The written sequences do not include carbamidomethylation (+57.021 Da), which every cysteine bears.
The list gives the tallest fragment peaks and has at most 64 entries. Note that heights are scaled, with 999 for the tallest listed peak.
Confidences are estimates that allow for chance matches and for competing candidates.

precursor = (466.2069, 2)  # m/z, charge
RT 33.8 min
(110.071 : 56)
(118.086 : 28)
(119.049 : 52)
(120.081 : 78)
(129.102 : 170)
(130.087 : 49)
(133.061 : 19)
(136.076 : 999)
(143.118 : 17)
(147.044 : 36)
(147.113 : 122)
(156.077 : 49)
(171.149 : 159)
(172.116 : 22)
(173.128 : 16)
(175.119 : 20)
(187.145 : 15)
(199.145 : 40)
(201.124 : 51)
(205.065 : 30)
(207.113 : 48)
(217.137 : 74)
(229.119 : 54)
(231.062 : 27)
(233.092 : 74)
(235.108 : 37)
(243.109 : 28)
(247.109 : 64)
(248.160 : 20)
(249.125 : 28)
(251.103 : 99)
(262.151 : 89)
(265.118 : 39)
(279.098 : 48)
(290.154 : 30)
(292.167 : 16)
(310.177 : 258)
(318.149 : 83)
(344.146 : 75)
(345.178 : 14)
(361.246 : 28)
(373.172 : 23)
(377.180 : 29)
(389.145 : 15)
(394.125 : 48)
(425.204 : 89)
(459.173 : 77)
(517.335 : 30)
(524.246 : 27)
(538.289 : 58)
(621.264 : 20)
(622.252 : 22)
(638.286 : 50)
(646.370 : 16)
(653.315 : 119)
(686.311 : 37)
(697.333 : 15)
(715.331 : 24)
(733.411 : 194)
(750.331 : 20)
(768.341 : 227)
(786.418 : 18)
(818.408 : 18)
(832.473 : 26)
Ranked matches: {"YDDIDYK": 0.99}
Mods: none | Precursor mass error: +2.3 ppm | Cleavages seen: 6 of 6 | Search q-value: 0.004 | Protein: Aldo-keto reductase family 1 member A1-B (akr1a1b, Q568L5) | Protein positions: 134-140 | Species: Danio rerio | Specificity: one end was not made by the enzyme | Order taken from the database: none
Ion assignments: 147.11 y1; 310.18 y2; 425.20 y3; 538.29 y4; 653.32 y5; 768.34 y6; 279.10 b2; 394.13 b3; 129.10 y1-H2O; 130.09 y1-NH3; 292.17 y2-H2O; 750.33 y6-H2O; 251.10 a2; 201.12 int DI-CO; 229.12 int DI; 231.06 int DD; 344.15 int DDI; 459.17 int DDID; 136.08 imm. Y

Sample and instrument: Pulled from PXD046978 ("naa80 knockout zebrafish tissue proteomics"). Sample species: Danio rerio. Sample details: material: gut; genotype: wild type. The proteins had been digested by trypsin. MS instrument: Orbitrap Exploris 480 | fragmentation: HCD.